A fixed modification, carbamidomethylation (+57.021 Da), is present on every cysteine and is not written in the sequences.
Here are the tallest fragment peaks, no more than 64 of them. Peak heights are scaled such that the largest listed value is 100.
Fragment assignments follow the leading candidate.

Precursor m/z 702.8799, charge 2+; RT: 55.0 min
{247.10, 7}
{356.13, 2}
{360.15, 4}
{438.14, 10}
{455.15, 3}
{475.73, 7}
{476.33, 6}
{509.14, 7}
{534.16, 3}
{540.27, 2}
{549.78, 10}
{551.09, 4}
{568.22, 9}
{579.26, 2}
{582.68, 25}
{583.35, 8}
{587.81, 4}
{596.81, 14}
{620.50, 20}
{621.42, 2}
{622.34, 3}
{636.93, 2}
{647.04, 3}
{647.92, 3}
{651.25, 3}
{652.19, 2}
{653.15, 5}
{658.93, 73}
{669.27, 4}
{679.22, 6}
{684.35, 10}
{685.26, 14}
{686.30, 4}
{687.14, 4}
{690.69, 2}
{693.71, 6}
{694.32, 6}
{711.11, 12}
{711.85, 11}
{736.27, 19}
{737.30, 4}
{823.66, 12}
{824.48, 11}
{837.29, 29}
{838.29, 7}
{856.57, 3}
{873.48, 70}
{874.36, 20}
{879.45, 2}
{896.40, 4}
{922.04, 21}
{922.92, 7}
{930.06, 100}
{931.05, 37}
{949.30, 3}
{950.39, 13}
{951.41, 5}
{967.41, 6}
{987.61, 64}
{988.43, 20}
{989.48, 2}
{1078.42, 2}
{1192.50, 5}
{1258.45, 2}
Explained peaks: 509.14 y5; 622.34 y6; 679.22 y7; 736.27 y8; 837.29 y9; 950.39 y10; 475.73 y10 2+; 1078.42 y11; 1192.50 y12; 596.81 y12 2+; 455.15 b4; 568.22 b5; 669.27 b6; 896.40 b9; 967.41 b10; 1258.45 b13; 651.25 b6-H2O; 879.45 b9-NH3; 540.27 a5; 438.14 y4 or b4-NH3; 737.30 y8 13C; 838.29 y9 13C; 951.41 y10 13C
Leading candidate: VINQLTGGLAGM[Dioxidation]AK - fairly high
PTMs: dioxidation on M12 | Molecular formula: C59H105N17O20S | Precursor error: +0.7 ppm | Explained intensity: 21% | Bonds covered: 10 of 13 | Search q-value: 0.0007 | Measured neutral mass: 1403.745 Da | Order taken from the database: V1-I2, G11-A13

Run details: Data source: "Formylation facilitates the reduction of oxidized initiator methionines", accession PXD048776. The sample material stems from Escherichia coli. Sample details: method: C18 nanoLC, Orbitrap Fusion Lumos, positive mode, DDA CID. For digestion, trypsin was used. Method used for fragmentation: CID. Low-resolution MS/MS; allow 0.5 m/z on fragment masses.